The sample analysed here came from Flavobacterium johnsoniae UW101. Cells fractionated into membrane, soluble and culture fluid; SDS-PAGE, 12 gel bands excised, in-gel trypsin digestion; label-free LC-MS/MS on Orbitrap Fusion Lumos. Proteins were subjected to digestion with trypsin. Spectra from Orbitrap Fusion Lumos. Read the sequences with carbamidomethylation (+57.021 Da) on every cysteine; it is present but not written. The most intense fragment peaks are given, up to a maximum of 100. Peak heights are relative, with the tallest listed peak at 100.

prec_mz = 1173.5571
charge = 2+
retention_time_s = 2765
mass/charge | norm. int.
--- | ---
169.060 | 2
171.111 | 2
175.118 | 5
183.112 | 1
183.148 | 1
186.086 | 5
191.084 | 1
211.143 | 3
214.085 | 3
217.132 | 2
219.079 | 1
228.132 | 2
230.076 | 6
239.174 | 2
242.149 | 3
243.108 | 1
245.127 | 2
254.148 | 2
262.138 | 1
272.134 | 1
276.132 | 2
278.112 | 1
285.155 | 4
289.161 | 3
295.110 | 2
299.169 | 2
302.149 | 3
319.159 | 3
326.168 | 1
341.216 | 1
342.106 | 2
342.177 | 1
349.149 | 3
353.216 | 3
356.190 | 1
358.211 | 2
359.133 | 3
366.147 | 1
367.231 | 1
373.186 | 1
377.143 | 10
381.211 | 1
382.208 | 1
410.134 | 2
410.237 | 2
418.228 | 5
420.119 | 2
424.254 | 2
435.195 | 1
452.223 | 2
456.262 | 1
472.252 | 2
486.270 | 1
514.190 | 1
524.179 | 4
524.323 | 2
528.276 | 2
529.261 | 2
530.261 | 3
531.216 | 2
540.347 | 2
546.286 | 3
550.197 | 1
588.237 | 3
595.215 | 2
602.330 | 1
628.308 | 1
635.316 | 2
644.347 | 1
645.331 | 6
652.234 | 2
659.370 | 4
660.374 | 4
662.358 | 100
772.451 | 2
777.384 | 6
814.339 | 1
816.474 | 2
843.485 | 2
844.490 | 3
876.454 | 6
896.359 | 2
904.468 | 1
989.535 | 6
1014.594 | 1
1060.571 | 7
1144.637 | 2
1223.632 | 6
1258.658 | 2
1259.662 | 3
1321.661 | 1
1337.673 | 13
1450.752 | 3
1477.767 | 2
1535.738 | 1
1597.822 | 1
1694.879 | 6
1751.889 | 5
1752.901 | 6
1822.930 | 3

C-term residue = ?
R, that is, arginine.

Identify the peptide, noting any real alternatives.
* NDFM[Oxidation]AGPFINYAIVDPLYNR (confidence 99%)

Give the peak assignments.
175.118 y1; 183.148 internal PL-CO; 191.084 internal M[Oxidation]A-CO; 211.143 internal PL; 217.132 internal PF-CO; 219.079 internal M[Oxidation]A; 228.132 internal IN; 230.076 b2; 245.127 internal PF; 272.134 y2-NH3; 278.112 internal NY; 289.161 y2; 295.110 internal FM[Oxidation]; 302.149 internal GPF; 326.168 internal DPL; 349.149 a3; 358.211 internal PFI; 359.133 b3-H2O; 366.147 internal FM[Oxidation]A; 373.186 internal AGPF; 377.143 b3; 410.134 internal DFM[Oxidation]; 435.195 y3-NH3; 452.223 y3; 472.252 internal PFIN; 524.179 b4; 531.216 b5-CH4SO; 588.237 b6-CH4SO; 595.215 b5; 635.316 internal PFINY; 645.331 y5-NH3; 652.234 b6; 662.358 y5; 777.384 y6; 876.454 y7; 896.359 b8; 989.535 y8; 1060.571 y9; 1223.632 y10; 1337.673 y11; 1450.752 y12; 1597.822 y13; 1694.879 y14; 1751.889 y15; 1752.901 y15 M+1; 1822.930 y16

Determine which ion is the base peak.
m/z: 662.358 | Ion: y5 | Description: the last 5 residues (PLYNR), charge 1+

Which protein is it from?
Hypothetical lipoprotein (Fjoh_0975, A5FLB7), residues 269 to 288.

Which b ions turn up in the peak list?
b2, b3, b4, b5, b6 and b8.